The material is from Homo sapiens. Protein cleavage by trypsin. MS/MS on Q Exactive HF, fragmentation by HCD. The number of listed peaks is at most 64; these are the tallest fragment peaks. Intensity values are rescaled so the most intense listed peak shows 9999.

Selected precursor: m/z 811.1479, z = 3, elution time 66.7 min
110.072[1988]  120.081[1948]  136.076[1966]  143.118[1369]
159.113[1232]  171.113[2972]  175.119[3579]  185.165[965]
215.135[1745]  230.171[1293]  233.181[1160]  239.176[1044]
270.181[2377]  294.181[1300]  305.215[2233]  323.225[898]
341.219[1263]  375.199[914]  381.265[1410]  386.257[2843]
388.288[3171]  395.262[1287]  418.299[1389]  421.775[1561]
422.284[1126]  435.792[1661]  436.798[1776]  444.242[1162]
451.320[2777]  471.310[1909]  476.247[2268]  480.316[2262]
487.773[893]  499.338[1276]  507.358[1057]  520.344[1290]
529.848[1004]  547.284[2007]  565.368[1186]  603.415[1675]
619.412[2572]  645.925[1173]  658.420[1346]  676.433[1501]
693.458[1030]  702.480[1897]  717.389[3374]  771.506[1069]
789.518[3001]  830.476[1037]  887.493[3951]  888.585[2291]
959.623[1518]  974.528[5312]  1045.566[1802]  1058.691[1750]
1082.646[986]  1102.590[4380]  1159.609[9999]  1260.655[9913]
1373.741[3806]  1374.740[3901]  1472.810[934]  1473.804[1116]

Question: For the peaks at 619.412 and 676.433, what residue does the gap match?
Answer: gap=57.021; residue=glycine (G); residue mass=57.021

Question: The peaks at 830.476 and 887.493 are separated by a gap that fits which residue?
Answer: Peak-to-peak difference 57.017; matches glycine (G), residue mass 57.021.

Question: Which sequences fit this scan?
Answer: SVK[+304.2071]GLVAVITGGASGLGLATAER, high, 99%

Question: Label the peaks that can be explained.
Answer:
mz,ion
143.118,internal GL-28
159.113,a2
171.113,internal GL
175.119,y1
270.181,internal GLV
305.215,intact tag
341.219,internal GLVA
375.199,y3
386.257,b5-18^2
395.262,b5^2
435.792,b6-18^2
471.310,b7-18^2
476.247,y4
480.316,b7^2
487.773,y10^2
529.848,b8^2
547.284,y5
603.415,internal K[+304.2071]GL
619.412,b3
658.420,b4-18
676.433,b4
702.480,internal VK[+304.2071]GL
717.389,y7
771.506,b5-18
789.518,b5
830.476,y8
887.493,y9
888.585,b6
959.623,b7
974.528,y10
1045.566,y11
1058.691,b8
1102.590,y12
1159.609,y13
1260.655,y14
1373.741,y15
1374.740,y15 isotope
1472.810,y16
1473.804,y16 isotope

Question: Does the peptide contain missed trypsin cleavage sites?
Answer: 1 skipped, after K3.

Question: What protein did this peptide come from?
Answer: 3-hydroxyacyl-CoA dehydrogenase type-2 (HSD17B10, Q99714), residues 7 to 29.

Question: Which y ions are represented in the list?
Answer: y1, y3, y4, y5, y7, y8, y9, y10, y11, y12, y13, y14, y15 and y16.